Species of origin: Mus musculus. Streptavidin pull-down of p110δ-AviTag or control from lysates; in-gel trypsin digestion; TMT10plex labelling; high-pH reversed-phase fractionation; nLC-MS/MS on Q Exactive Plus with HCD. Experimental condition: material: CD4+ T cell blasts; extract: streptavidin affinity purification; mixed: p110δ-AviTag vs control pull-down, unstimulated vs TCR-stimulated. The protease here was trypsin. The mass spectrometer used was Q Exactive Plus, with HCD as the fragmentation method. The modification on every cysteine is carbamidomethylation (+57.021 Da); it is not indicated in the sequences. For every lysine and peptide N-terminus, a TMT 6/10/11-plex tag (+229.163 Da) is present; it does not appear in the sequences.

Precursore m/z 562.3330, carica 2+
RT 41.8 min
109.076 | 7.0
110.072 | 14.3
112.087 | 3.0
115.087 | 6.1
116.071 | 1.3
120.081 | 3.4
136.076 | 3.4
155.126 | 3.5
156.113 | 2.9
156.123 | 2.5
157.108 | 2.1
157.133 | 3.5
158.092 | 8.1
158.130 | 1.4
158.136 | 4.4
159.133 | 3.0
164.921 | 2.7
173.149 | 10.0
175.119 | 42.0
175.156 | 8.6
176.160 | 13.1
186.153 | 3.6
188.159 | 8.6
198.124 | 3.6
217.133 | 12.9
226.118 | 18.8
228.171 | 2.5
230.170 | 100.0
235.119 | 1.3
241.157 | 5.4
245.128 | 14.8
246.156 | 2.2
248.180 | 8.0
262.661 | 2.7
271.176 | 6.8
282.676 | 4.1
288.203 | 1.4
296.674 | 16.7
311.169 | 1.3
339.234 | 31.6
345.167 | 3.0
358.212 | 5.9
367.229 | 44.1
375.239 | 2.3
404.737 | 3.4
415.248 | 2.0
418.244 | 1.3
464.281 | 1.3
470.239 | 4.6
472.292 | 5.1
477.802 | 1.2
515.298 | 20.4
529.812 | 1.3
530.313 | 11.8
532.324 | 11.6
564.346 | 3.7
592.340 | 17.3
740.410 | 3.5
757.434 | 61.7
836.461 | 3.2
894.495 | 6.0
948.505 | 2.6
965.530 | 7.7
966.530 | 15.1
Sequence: HPQPFLR
Assignment confidence: high, 95%
Modified residues: only the fixed ones
Formula: C50[13C]4H83N14[15N]O11
Theoretical neutral mass: 1122.6501 Da
Precursor error: +1.2 ppm
Cleavages seen: 5 of 6
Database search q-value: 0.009
Protein match: Bifunctional glutamate/proline--tRNA ligase (Eprs1, Q8CGC7)
Stretches of unproven order: P4-F5
Identified fragments:
175.119: y1
288.203: y2
532.324: y4
757.434: y6
367.229: b1
464.281: b2
592.340: b3
836.461: b5
157.108: y1-H2O
158.092: y1-NH3
271.176: y2-NH3
418.244: y3-NH3
515.298: y4-NH3
740.410: y6-NH3
339.234: a1
564.346: a3
198.124: PQ-CO internal
217.133: PF-CO internal
226.118: PQ internal
245.128: PF internal
358.212: PFL internal
470.239: PQPF internal
110.072: imm H
112.087: imm R-NH3
120.081: imm F
230.170: tag ion